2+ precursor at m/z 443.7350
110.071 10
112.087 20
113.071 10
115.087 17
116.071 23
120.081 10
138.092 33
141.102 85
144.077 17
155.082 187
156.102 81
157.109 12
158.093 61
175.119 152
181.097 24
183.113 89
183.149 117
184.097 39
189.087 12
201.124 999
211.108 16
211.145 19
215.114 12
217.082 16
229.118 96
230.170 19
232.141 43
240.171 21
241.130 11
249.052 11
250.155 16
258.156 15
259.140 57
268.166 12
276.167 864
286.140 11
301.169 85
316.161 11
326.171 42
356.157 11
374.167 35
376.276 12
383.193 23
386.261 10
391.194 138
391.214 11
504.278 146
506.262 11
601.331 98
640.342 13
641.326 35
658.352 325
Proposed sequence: DLGPIDTR, 99%
Intensity explained: 85% | Bond coverage: 6 of 7 | From protein: Large ribosomal subunit protein uL30m (mRpL30, Q8SYI9) | Species: Drosophila melanogaster | Order not fixed by the main ion series: D1-L2
Labelled peaks: 112.09 = immonium R-NH3, 155.08 = GP internal, 157.11 = y1-H2O, 158.09 = y1-NH3, 175.12 = y1, 183.15 = PI-CO internal, 189.09 = DT-CO internal, 201.12 = a2, 211.11 = b2-H2O, 211.15 = PI internal, 217.08 = DT internal, 229.12 = b2, 258.16 = y2-H2O, 259.14 = y2-NH3, 268.17 = LGP internal, 276.17 = y2, 286.14 = b3, 301.17 = y5²⁺, 326.17 = PID internal, 374.17 = y3-NH3, 383.19 = b4, 391.19 = y3, 504.28 = y4, 601.33 = y5, 640.34 = y6-H2O, 641.33 = y6-NH3, 658.35 = y6

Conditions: Species of origin: Drosophila melanogaster. Experimental condition: extract: iPOND streptavidin pull-down of EdU-labelled nascent chromatin; multiplexed conditions: EdU pulse and thymidine chase replicates. enzyme=trypsin. The fragments were produced by HCD.